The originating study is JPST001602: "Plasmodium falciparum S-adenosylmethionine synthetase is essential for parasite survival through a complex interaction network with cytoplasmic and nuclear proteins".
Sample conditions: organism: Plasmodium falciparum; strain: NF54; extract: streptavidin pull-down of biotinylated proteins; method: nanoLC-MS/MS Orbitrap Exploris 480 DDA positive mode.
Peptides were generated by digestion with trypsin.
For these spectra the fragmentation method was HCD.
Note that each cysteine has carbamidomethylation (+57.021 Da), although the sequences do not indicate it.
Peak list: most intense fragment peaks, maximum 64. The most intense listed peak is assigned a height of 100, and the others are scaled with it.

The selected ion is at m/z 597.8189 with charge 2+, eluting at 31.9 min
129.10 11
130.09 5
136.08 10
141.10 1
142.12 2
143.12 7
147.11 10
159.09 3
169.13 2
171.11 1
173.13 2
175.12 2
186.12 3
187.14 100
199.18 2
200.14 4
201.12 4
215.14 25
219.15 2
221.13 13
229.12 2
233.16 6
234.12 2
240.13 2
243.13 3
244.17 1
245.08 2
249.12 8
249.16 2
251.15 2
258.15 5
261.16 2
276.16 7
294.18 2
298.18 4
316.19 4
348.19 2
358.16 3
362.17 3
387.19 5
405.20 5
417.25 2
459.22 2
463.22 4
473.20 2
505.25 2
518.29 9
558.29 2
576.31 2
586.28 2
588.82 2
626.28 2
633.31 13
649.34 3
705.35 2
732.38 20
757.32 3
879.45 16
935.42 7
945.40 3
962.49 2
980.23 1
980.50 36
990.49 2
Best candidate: TLTFVDLEEK
Reliability: secure, 99%
Modifications: none | Chemical formula: C54H87N11O19 | Calculated mass: 1193.6180 Da | Cleavages seen: 8 of 9 | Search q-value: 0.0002 | Measured neutral mass: 1193.623 Da
Ions assigned:
a2 187.14
y8 980.50
b2 215.14
y6 732.38
y7 879.45
y5 633.31
int(TF-CO) 221.13
y1-H2O 129.10
y1 147.11
y4 518.29
int(TF) 249.12
y2 276.16
y3-H2O 387.19
y1-NH3 130.09
y2-H2O 258.15
y3 405.20
int(DL-CO) 201.12
int(TFVD) 463.22
b3-H2O 298.18
b3 316.19
int(DLE) 358.16
int(FVD) 362.17
int(LE) 243.13
int(DL) 229.12
int(TFV) 348.19
y8-H2O 962.49
parent-H2O++ 588.82